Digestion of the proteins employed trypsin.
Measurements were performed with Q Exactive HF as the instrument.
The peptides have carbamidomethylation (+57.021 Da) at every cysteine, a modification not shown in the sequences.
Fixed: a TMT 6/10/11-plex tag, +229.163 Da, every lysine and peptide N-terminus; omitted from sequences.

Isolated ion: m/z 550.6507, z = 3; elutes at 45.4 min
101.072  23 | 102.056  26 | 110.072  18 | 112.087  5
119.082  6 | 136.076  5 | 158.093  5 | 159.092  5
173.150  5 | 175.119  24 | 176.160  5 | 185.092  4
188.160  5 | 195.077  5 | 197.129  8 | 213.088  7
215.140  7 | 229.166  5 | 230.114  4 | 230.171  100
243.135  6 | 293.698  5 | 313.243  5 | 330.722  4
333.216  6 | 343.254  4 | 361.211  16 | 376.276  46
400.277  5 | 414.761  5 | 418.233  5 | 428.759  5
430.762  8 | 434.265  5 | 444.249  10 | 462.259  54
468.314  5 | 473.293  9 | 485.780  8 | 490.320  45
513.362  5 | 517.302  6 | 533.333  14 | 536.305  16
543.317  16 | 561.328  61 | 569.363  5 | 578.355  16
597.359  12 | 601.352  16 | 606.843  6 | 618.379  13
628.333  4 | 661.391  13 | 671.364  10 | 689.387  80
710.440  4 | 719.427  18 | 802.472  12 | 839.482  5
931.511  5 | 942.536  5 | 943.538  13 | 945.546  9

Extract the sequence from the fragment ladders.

A precursor at m/z 550.6507 with charge 3+ means a neutral mass of 1648.930 Da.

The y series is read from the C-terminus and starts from water plus a proton (19.018):
y1 376.276: +357.258 = K(+229.16)
y2 490.320: +114.044 = N
y3 618.379: +128.059 = Q
y4 719.427: +101.048 = T
MH+ exceeds the last y ion by 930.51, corresponding to an open gap

Take a proton (1.007) as the start and read the b series from the N-terminus:
b1 361.211: +360.204 = M with the terminal +229.16
b2 462.259: +101.048 = T
b3 561.328: +99.069 = V
b4 689.387: +128.059 = Q
b5 802.472: +113.085 = L/I
b6 931.511: +129.039 = E

MTVQLETQNK, calculated mass 1648.922 Da, is the peptide that was matched. Telling L from I takes more than these masses.

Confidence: near certain
Peak assignments:
230.171: tag ion
689.387: b4
561.328: b3
462.259: b2
376.276: y1
490.320: y2
102.056: immonium E
101.072: immonium Q
719.427: y4
361.211: b1
536.305: y7-H2O++
601.352: y3-NH3
543.317: b3-H2O
533.333: a3
618.379: y3
661.391: a4
943.538: y6-H2O
802.472: b5
444.249: b2-H2O
473.293: y2-NH3
215.140: internal LE-CO
243.135: internal LE
333.216: a1
931.511: b6
434.265: a2
230.114: internal TQ